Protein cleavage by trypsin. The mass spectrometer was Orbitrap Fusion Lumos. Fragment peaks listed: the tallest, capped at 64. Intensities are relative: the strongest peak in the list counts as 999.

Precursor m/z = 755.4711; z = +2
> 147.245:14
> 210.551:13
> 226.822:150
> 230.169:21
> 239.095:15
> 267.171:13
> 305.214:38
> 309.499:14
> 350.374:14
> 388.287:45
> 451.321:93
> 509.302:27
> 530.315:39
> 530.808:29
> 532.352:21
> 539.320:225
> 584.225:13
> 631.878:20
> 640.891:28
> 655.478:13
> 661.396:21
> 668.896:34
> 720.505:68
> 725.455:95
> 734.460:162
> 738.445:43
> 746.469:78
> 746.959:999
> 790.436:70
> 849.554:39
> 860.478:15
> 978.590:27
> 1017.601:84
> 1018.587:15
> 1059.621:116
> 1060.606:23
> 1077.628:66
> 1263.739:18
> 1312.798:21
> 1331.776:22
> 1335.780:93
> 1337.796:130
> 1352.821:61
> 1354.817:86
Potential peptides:
- [+304.2071]-AREELRK[+304.2071] 75%
Measured neutral mass: 1508.928 Da
Marked peaks:
451.32 y1
720.51 y3
849.55 y4
978.59 y5
532.35 b2
661.40 b3
790.44 b4
1059.62 b6
530.32 b6²⁺
746.47 p-H2O²⁺
746.96 p-NH3²⁺
305.21 cleaved tag